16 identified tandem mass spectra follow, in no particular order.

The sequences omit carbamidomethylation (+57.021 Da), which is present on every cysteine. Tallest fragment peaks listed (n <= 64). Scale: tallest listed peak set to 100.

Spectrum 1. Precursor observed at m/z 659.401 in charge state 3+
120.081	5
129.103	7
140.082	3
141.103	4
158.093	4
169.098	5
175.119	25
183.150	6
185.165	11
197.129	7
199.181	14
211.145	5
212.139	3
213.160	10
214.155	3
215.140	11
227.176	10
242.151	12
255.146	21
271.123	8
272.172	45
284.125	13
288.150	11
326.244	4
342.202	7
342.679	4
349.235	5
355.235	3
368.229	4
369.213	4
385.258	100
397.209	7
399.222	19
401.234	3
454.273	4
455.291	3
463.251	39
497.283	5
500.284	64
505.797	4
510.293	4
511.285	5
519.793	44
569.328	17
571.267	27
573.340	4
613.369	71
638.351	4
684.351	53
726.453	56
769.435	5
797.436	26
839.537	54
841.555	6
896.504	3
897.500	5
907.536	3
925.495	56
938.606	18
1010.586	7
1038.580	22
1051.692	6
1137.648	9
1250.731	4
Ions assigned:
141.10  int PA-28
158.09  y1-17
169.10  int PA
175.12  y1
183.15  int LP-28
185.17  int LV-28
199.18  int LL-28
211.15  int LP
213.16  int LV
214.16  int LQ-28
227.18  int LL
242.15  int LQ
255.15  y2-17
271.12  b2-17
272.17  y2
284.13  int PAD
288.15  b2
326.24  int LVL
342.20  int DLL
342.68  b6(2+)
355.24  int LLQ
368.23  y3-17
385.26  y3
397.21  int PADL
399.22  b7(2+)
455.29  int LLLD
463.25  b8(2+)
500.28  y4
510.29  int PADLL
511.29  b9-17(2+)
519.79  b9(2+)
569.33  b10(2+)
571.27  b5
613.37  y5
638.35  int PADLLQ
684.35  b6
726.45  y6
797.44  b7
839.54  y7
897.50  a8
925.50  b8
938.61  y8
1010.59  a9
1038.58  b9
1051.69  y9
1137.65  b10
1250.73  b11
Top hit: MRPADLLQLVLLLDLPR
Probability: 0.99
Share of listed intensity explained: 92%
Precursor neutral mass: 1975.181 Da
Order not fixed by the main ion series: M1-R2, P3-D5

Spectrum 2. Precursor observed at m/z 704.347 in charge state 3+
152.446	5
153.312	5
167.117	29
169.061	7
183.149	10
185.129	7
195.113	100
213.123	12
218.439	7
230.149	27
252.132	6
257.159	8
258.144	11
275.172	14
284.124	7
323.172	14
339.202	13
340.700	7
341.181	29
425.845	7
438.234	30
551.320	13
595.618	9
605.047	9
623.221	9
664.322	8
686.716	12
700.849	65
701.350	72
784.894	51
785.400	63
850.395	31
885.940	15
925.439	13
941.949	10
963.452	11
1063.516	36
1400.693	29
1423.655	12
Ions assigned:
185.13  a2
195.11  b2-18
213.12  b2
257.16  y2-18
258.14  y2-17
275.17  y2
284.12  int DPA
323.17  b3-18
339.20  int PLQ
341.18  b3
438.23  y3
551.32  y4
700.85  y11(2+)
701.35  y11(2+) M+1
784.89  y13(2+)
785.40  y13(2+) M+1
925.44  y7
1400.69  y11
Top hit: [+42.0106]-LGQSDPAPLQHQMDIYQK
Probability: 0.90
Share of listed intensity explained: 67%
Precursor neutral mass: 2110.019 Da
Order not fixed by the main ion series: L1-G2, S4-D5, P6-A7, P8-H11, Q12-D14, Q17-K18

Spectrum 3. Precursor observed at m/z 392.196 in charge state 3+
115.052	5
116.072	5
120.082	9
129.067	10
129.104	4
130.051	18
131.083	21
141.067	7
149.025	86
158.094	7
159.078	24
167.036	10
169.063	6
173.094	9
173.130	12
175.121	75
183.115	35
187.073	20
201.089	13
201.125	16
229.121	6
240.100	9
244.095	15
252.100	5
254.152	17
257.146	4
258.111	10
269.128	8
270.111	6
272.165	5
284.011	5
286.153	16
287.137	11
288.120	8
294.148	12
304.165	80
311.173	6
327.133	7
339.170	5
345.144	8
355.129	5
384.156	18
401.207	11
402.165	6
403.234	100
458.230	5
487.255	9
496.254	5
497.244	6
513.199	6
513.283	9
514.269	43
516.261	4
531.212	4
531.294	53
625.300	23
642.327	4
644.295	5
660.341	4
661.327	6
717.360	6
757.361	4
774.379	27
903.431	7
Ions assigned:
115.05  int GG
131.08  int SA-28
141.07  int SA-18
158.09  y1-17
159.08  int SA
169.06  int EG-18
173.09  int AE-28
173.13  a2
175.12  y1
183.12  b2-18
187.07  int EG
201.09  int AE
201.13  b2
229.12  int VE
240.10  int EQ-18
244.10  int EGG
254.15  b3-18
257.15  y4-18(2+)
258.11  int EQ
270.11  int SAE-18
272.17  b3
286.15  y2-18
287.14  y2-17
288.12  int SAE
304.17  y2
345.14  int SAEG
401.21  b4
403.23  y3
458.23  b5
497.24  b6-18
513.28  y4-18
514.27  y4-17
531.29  y4
642.33  y5-18
644.30  b7
660.34  y5
717.36  y6
757.36  y7-17
774.38  y7
903.43  y8
Top hit: ISAEGGEQVER
Probability: 0.99
Share of listed intensity explained: 72%
Precursor neutral mass: 1173.566 Da
Order not fixed by the main ion series: I1-S2

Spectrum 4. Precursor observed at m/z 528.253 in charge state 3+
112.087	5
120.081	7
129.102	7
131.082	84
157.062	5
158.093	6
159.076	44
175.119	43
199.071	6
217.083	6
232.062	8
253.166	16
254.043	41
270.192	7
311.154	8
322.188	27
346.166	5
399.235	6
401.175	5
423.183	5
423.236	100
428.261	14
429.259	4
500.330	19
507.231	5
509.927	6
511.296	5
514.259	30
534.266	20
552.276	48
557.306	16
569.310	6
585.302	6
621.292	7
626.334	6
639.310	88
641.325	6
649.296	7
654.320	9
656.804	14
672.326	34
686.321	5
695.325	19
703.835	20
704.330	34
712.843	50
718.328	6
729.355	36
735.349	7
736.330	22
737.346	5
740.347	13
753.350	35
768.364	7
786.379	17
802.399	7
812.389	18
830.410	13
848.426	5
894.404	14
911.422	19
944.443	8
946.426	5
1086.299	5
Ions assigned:
112.09  immonium R-17
120.08  immonium F
131.08  a2
158.09  y1-17
159.08  b2
175.12  y1
199.07  int SE-18
217.08  int SE
270.19  int LR
311.15  y5-18(2+)
322.19  y2
399.24  int LRE
401.18  int REN[+0.9840]
423.24  y3
428.26  b4
507.23  b10-18(2+)
514.26  int LREN[+0.9840]
534.27  y4-18
552.28  y4
557.31  b5
639.31  y5
654.32  b6-18
672.33  b6
703.84  y12-18(2+)
704.33  y12-17(2+)
712.84  y12(2+)
729.36  b7
735.35  y6-18
736.33  y6-17
753.35  y6
812.39  b8-18
894.40  y8-17
911.42  y8
944.44  b9
Top hit: SALREN[+0.9840]GTNSETFR
Probability: 0.99
Share of listed intensity explained: 76%
Precursor neutral mass: 1581.737 Da
Order not fixed by the main ion series: S1-A2, L3-R4

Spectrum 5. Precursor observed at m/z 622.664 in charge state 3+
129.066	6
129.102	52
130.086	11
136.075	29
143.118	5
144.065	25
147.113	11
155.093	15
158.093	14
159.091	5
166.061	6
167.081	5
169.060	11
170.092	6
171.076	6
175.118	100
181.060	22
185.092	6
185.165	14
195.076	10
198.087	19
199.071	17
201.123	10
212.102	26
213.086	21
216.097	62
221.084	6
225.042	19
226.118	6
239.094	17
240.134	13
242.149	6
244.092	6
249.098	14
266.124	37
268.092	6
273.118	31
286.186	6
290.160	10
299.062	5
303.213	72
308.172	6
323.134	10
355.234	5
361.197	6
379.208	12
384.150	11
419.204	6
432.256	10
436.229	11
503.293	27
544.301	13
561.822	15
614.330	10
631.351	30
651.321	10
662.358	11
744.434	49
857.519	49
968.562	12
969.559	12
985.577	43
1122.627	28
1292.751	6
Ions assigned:
144.07  b1
158.09  y1-17
175.12  y1
198.09  int SQ-18
213.09  b2-18
216.10  int SQ
242.15  int QL
266.12  int HQ
273.12  int SQG
286.19  y2-17
303.21  y2
308.17  int GIH
355.23  int QLL
379.21  int IHQ
432.26  y3
436.23  int QGIH
503.29  y4
561.82  y9(2+)
614.33  y5-17
631.35  y5
744.43  y6
857.52  y7
985.58  y8
1122.63  y9
1292.75  y11
Top hit: [+42.0106]-TSQSQGIHQLLQAEKR
Probability: 0.99
Share of listed intensity explained: 60%
Precursor neutral mass: 1864.970 Da
Order not fixed by the main ion series: S2-Q5, G6-I7

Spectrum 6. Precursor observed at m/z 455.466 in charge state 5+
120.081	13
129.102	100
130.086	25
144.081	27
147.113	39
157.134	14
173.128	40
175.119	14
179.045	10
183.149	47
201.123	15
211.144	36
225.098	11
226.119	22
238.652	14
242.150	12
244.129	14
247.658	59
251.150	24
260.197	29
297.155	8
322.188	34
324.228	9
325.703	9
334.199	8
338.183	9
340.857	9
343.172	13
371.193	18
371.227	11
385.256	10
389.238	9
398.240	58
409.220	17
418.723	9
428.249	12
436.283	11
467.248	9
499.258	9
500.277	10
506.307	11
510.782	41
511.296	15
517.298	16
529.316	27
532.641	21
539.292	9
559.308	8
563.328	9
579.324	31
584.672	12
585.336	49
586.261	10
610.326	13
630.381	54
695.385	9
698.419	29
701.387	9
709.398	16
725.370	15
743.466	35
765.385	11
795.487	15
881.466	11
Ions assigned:
129.10  y1-18
130.09  y1-17
147.11  y1
157.13  a2
260.20  y2
322.19  b3
338.18  int LHS
340.86  b10(3+)
343.17  int GRE
371.19  int LQE
371.23  y3-18
389.24  y3
409.22  b4
428.25  int ADKI
436.28  y7(2+)
510.78  b10(2+)
517.30  y4
529.32  y9(2+)
532.64  y14(3+)
559.31  b11(2+)
579.32  b6
584.67  y16(3+)
630.38  y5
743.47  y6
Top hit: ALHSLGVGREPVADKILQELK
Probability: 0.99
Share of listed intensity explained: 45%
Precursor neutral mass: 2272.294 Da
Order not fixed by the main ion series: A1-H3, G8-E10, A13-D14

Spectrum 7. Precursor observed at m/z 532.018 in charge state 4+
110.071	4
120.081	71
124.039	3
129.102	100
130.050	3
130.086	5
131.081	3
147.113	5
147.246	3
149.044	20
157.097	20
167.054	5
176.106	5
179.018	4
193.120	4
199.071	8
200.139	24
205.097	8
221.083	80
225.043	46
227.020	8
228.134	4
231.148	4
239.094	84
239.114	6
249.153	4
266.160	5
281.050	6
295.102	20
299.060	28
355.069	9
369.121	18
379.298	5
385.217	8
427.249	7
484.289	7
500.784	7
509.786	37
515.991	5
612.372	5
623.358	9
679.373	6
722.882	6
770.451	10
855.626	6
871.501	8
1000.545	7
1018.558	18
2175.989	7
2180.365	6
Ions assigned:
110.07  immonium H
120.08  immonium F
129.10  a2
130.09  y1-17
147.11  y1
157.10  b2
200.14  int AK
205.10  int FG
228.13  int NI
239.11  int TH
266.16  y2-18
385.22  y3
427.25  y8-18(2+)
484.29  y4
500.78  y9-18(2+)
509.79  y9(2+)
612.37  y5
623.36  y11(2+)
722.88  y13-17(2+)
770.45  y7
871.50  y8
1000.55  y9-18
1018.56  y9
Top hit: GVFGTDSSENIFTSAKVTHK
Probability: 0.90
Share of listed intensity explained: 49%
Precursor neutral mass: 2124.043 Da
Order not fixed by the main ion series: G1-V2, F3-E9, N10-I11, S14-A15, T18-H19

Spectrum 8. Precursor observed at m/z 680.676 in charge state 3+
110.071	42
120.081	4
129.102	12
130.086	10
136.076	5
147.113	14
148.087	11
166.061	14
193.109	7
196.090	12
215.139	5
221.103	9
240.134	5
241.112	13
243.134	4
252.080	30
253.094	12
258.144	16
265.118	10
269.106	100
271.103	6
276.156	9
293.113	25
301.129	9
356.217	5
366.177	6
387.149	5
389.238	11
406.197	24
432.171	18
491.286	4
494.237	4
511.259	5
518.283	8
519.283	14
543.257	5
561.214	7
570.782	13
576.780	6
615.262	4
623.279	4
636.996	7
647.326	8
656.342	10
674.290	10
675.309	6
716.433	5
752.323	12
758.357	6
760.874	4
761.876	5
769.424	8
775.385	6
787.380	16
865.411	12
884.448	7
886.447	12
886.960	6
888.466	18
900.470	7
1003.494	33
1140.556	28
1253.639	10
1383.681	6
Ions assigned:
110.07  immonium H
129.10  y1-18
130.09  y1-17
136.08  immonium Y
147.11  y1
215.14  int EI-28
241.11  a2
243.13  int EI
253.09  int HD
258.14  y2-18
265.12  int YE-28
269.11  b2
276.16  y2
293.11  int YE
301.13  int HY
356.22  int EIL
366.18  int IHD
387.15  int QEE
389.24  y3
406.20  int YEI
432.17  b3
494.24  int HDLQ
518.28  y4
519.28  int YEIL
543.26  int HYEI
561.21  b4
570.78  y9(2+)
576.78  b9(2+)
637.00  y15(3+)
647.33  y5
674.29  b5
758.36  y6-17
761.88  b12(2+)
775.39  y6
787.38  b6
888.47  y7
900.47  b7
1003.49  y8
1140.56  y9
1253.64  y10
Top hit: MHYEILIHDLQEEIEK
Probability: 0.99
Share of listed intensity explained: 74%
Precursor neutral mass: 2039.006 Da
Order not fixed by the main ion series: none

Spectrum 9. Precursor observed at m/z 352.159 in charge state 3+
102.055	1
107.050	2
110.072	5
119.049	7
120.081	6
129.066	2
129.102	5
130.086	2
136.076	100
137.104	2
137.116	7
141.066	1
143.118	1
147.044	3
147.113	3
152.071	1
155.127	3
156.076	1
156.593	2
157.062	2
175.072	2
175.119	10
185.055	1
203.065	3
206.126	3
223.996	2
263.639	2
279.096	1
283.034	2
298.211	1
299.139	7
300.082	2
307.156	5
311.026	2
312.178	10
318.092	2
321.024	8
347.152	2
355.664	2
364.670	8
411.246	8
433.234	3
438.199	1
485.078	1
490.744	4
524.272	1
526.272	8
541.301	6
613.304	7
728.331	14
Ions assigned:
110.07  immonium H
136.08  immonium Y
156.59  y2(2+)
175.07  int N[+0.9840]S-28
175.12  y1
185.06  int N[+0.9840]S-18
203.07  int N[+0.9840]S
206.13  y3(2+)
263.64  y4(2+)
279.10  int YN[+0.9840]
299.14  a2
300.08  int N[+0.9840]SD-18
307.16  y5(2+)
312.18  y2
318.09  int N[+0.9840]SD
355.66  y6-18(2+)
364.67  y6(2+)
411.25  y3
526.27  y4
613.30  y5
728.33  y6
Top hit: YYN[+0.9840]SDVHR
Probability: 0.99
Share of listed intensity explained: 71%
Precursor neutral mass: 1053.455 Da
Order not fixed by the main ion series: none

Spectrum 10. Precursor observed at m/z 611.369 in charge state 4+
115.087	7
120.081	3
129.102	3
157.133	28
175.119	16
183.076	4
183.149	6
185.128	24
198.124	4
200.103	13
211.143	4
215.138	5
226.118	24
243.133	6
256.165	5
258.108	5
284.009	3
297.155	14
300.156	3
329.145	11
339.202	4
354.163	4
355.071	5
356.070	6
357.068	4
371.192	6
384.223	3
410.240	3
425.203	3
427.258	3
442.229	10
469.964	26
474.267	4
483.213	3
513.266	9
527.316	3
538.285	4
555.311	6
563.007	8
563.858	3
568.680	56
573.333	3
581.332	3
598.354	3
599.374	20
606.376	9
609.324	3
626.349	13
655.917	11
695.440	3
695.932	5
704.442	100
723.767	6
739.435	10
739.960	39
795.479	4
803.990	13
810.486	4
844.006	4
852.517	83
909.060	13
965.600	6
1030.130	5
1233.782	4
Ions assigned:
157.13  a2
175.12  y1
183.15  int LP-28
185.13  b2
198.12  int PQ-28
200.10  int AQ
211.14  int LP
215.14  int EI-28
226.12  int PQ
243.13  int EI
256.17  b3
258.11  int QE
297.16  int PQA
300.16  int AID
329.15  int AQE
339.20  int LPQ
371.19  int QEI
384.22  b4
410.24  int LPQA
442.23  int LAQE
469.96  y13(3+)
474.27  y4
513.27  b5
563.86  y10(2+)
568.68  y16(3+)
573.33  y5
598.35  a6
599.37  y11(2+)
606.38  y17(3+)
609.32  b6-17
626.35  b6
655.92  y12(2+)
695.44  y13-18(2+)
695.93  y13-17(2+)
704.44  y13(2+)
739.44  b7
739.96  y14(2+)
795.48  y15-17(2+)
803.99  y15(2+)
844.01  y16-17(2+)
852.52  y16(2+)
909.06  y17(2+)
965.60  y18(2+)
1030.13  y19(2+)
Top hit: ALAQEILPQAPIAVRLGKVAIDR
Probability: 0.99
Share of listed intensity explained: 88%
Precursor neutral mass: 2441.447 Da
Order not fixed by the main ion series: A1-L2, V14-K18, A20-D22

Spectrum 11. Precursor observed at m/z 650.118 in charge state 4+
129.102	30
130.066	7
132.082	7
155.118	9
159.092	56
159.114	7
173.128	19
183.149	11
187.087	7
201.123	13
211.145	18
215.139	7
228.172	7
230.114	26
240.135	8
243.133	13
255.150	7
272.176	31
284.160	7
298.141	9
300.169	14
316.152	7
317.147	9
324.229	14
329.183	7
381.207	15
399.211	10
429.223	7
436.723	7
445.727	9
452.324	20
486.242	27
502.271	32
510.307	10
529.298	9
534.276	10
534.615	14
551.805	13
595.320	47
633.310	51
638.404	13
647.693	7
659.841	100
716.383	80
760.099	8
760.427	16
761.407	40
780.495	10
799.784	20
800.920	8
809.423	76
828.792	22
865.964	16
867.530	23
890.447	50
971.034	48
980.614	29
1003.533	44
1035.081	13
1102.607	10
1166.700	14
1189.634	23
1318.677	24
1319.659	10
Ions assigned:
159.09  immonium W
173.13  a2
183.15  int PL-28
201.12  b2
211.15  int PL
215.14  int IE-28
228.17  int VK
230.11  int TQ
243.13  int IE
272.18  int IW-28
284.16  b3-18
298.14  int ESV-18
300.17  int IW
316.15  int ESV
317.15  int STQ
324.23  int PLI
329.18  int TQV
381.21  y6(2+)
399.21  y3
436.72  y7-18(2+)
445.73  y7(2+)
452.32  int KPLI
486.24  y4
502.27  y8(2+)
510.31  int PLIW
529.30  b5
551.81  y9(2+)
595.32  y10(2+)
633.31  y5
647.69  y16(3+)
659.84  y11(2+)
716.38  y12(2+)
761.41  y6
799.78  y20(3+)
809.42  y13(2+)
828.79  y21(3+)
865.96  y14(2+)
867.53  b8
890.45  y7
971.03  y16(2+)
980.61  b9
1003.53  y8
1035.08  y17(2+)
1102.61  y9
1166.70  b10
1189.63  y10
1318.68  y11
Top hit: LSTQVKPLIWIESVIEKFSHSR
Probability: 0.99
Share of listed intensity explained: 87%
Precursor neutral mass: 2596.443 Da
Order not fixed by the main ion series: T3-V5, P7-L8, H20-R22

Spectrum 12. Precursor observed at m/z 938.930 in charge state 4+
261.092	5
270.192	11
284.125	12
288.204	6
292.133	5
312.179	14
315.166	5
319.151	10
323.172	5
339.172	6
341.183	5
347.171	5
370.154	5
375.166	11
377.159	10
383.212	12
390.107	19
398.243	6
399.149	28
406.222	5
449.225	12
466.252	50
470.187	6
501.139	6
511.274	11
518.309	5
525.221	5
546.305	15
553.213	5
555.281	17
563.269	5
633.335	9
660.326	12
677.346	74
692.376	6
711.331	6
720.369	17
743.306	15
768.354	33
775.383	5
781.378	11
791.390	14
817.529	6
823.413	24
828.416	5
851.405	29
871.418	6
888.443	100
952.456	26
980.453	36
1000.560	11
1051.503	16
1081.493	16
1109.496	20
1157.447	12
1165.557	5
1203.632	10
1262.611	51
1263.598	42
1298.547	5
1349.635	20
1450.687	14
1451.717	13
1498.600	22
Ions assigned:
261.09  int ME
270.19  b2
315.17  int GSIG
339.17  y6(2+)
375.17  int PNY
390.11  int CGGD
449.23  y4-17
466.25  y4
518.31  a4
546.31  b4
563.27  y5-17
633.34  b5
660.33  y6-17
677.35  y6
692.38  a6
720.37  b6
791.39  y7
823.41  a7
851.41  b7
871.42  y8-17
888.44  y8
952.46  a8
980.45  b8
1051.50  y9
1081.49  a9
1109.50  b9
1165.56  y10
1262.61  y11
1349.64  y12
1450.69  y13
1498.60  b13
Top hit: LRFESSMEECGGDLQGSIGTFTSPNYPNPNPHGR with an M+1 precursor
Probability: 0.90
Share of listed intensity explained: 65%
Precursor neutral mass: 3751.691 Da (M+1 peak)
Order not fixed by the main ion series: L1-R2, F3-E4, C10-D13, L14-F21, P29-N30, P31-R34

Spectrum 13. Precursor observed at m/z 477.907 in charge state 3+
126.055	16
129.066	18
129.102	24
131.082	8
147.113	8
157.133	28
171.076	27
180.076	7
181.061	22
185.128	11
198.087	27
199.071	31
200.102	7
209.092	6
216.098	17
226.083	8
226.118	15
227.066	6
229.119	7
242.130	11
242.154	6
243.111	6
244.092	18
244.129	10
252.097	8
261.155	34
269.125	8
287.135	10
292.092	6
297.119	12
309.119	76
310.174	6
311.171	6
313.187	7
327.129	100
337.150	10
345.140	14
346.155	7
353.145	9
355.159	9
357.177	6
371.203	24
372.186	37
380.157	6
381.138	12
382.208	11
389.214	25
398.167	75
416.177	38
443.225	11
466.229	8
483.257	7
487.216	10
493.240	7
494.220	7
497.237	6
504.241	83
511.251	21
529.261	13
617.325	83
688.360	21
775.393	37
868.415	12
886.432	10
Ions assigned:
129.10  y1-18
131.08  y2(2+)
147.11  y1
157.13  int AI-28
185.13  int AI
198.09  int SQ-18
199.07  b2-18
200.10  int QA
216.10  int SQ
229.12  int LD
244.09  int DQ
244.13  y2-17
261.16  y2
269.13  int SQA-18
287.14  int SQA
313.19  int QAI
327.13  b3-18
345.14  b3
357.18  int LDQ
371.20  y3-18
372.19  y3-17
389.21  y3
398.17  b4-18
416.18  b4
443.23  y8-18(2+)
487.22  y4-17
504.24  y4
511.25  b5-18
529.26  b5
617.33  y5
688.36  y6
775.39  y7
886.43  y8-17
Top hit: ESQAIQSALDQNK
Probability: 0.99
Share of listed intensity explained: 70%
Precursor neutral mass: 1430.699 Da
Order not fixed by the main ion series: E1-Q3

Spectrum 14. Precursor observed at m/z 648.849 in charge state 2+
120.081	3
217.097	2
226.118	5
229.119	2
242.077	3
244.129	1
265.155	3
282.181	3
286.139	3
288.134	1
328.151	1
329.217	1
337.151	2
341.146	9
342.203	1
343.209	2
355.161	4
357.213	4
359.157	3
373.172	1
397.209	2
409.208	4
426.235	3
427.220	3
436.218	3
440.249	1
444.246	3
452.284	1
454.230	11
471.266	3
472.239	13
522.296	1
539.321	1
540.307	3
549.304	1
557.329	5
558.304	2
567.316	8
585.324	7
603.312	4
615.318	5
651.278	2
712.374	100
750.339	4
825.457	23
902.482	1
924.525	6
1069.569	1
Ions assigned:
226.12  int GAP
229.12  b2
244.13  int GSV
286.14  b3
343.21  y3
355.16  b4-18
357.21  int GSVL
359.16  int N[+0.9840]GSV
373.17  b4
444.25  a5
454.23  b5-18
471.27  y5
472.24  b5
557.33  a6
558.30  y6
567.32  b6-18
585.32  b6
615.32  y7
712.37  y8
825.46  y9
924.53  y10
Top hit: LN[+0.9840]GSVLPGSGAPAR
Probability: 0.99
Share of listed intensity explained: 76%
Precursor neutral mass: 1295.683 Da
Order not fixed by the main ion series: L1-N2, G10-A11, P12-R14

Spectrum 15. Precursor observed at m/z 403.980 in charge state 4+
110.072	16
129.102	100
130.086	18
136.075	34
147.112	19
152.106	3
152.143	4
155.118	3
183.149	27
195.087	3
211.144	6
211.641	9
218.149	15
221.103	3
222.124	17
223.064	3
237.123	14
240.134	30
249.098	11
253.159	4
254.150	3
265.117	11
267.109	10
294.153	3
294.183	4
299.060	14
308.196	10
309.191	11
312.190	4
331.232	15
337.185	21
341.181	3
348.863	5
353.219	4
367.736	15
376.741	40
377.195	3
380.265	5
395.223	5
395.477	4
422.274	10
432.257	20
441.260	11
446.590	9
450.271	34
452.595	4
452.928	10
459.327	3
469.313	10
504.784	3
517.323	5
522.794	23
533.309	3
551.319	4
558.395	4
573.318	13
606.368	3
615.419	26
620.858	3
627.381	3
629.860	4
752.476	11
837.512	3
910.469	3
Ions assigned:
110.07  immonium H
129.10  y1-18
130.09  y1-17
136.08  immonium Y
147.11  y1
183.15  int PL-28
195.09  int HG
211.14  int PL
218.15  y2
237.12  int TY-28
240.13  b2-18
249.10  int EH-18
265.12  int TY
267.11  int EH
294.15  int HGV
312.19  int PLT
331.23  y3
337.19  b3-18
348.86  y9(3+)
376.74  y7(2+)
432.26  y8-18(2+)
441.26  y8(2+)
450.27  b4-18
452.60  y12(3+)
459.33  y4
522.79  y9(2+)
551.32  b5-18
558.40  y5
573.32  y10(2+)
615.42  y6
620.86  y11-18(2+)
629.86  y11(2+)
752.48  y7
Top hit: EKPLTYEHGVKLAK
Probability: 0.99
Share of listed intensity explained: 75%
Precursor neutral mass: 1611.891 Da
Order not fixed by the main ion series: E1-K2

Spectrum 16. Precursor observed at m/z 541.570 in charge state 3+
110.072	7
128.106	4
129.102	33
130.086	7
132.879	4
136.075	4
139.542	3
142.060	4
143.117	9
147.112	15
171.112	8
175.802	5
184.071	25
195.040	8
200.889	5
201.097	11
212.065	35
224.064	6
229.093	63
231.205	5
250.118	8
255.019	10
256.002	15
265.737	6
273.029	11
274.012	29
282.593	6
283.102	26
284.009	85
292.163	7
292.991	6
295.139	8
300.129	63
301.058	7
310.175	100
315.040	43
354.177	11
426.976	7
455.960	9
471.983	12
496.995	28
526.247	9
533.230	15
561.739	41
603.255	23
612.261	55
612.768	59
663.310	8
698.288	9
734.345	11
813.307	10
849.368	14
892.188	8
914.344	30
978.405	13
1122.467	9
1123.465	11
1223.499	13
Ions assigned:
110.07  immonium H
129.10  y1-18
130.09  y1-17
136.08  immonium Y
143.12  int AV-28
147.11  y1
171.11  int AV
201.10  a2
212.07  b2-17
229.09  b2
283.10  b3-17
292.16  y2-18
300.13  b3
310.18  y2
526.25  y4
533.23  y9(2+)
561.74  y10(2+)
603.26  y11-18(2+)
612.26  y11(2+)
612.77  y11(2+) M+1
663.31  y5
734.35  y6
849.37  y7
978.41  y8
1122.47  y10
1123.47  y10 M+1
1223.50  y11
Top hit: NNAVTGSEDAHTDYK with an M+1 precursor
Probability: 0.90
Share of listed intensity explained: 61%
Precursor neutral mass: 1621.688 Da (M+1 peak)
Order not fixed by the main ion series: T12-D13

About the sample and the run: Species sampled: Homo sapiens. Protease used: trypsin. Fragmentation used: HCD.